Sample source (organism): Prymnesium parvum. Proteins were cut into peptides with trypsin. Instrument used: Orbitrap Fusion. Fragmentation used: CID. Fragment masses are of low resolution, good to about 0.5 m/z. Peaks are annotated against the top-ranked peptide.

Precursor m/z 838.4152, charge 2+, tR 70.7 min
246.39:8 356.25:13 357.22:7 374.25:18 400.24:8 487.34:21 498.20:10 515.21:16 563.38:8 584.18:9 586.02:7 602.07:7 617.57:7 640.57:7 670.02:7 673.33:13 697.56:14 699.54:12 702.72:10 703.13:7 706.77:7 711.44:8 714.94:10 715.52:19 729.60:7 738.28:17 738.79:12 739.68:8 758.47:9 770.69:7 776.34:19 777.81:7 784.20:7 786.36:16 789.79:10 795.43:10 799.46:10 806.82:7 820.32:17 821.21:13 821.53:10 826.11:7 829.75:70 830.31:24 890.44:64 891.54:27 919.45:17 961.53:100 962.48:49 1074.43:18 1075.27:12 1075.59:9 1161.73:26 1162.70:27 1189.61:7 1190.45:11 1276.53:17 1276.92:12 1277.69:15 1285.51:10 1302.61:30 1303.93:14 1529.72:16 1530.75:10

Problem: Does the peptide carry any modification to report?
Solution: Yes - carbamidomethylation on C10.

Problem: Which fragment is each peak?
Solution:
- 356.25: y3-H2O
- 374.25: y3
- 400.24: b4
- 487.34: y4
- 498.20: b5-NH3
- 515.21: b5
- 584.18: b6-H2O
- 703.13: y12²⁺
- 729.60: y13-H2O²⁺
- 738.28: y13²⁺
- 758.47: y6-H2O or a8
- 776.34: y6
- 786.36: b8
- 829.75: p-H2O²⁺
- 890.44: y7
- 891.54: y7 iso1
- 961.53: y8
- 962.48: y8 iso1
- 1074.43: y9
- 1075.27: y9 iso1
- 1161.73: y10
- 1189.61: b11
- 1276.53: y11
- 1285.51: b12-NH3
- 1302.61: b12
- 1529.72: b14
- 1530.75: b14 iso1

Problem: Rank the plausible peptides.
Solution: ISAQDSLANC[Carbamidomethyl]EIQVK
Reliability: very high

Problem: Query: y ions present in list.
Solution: y3, y4, y6, y7, y8, y9, y10, y11, y12 and y13.

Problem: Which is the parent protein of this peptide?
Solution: ACT domain-containing protein (AB1Y20_013696, A0AB34IJE6), residues 613 to 627.

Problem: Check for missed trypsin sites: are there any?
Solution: No missed cleavages.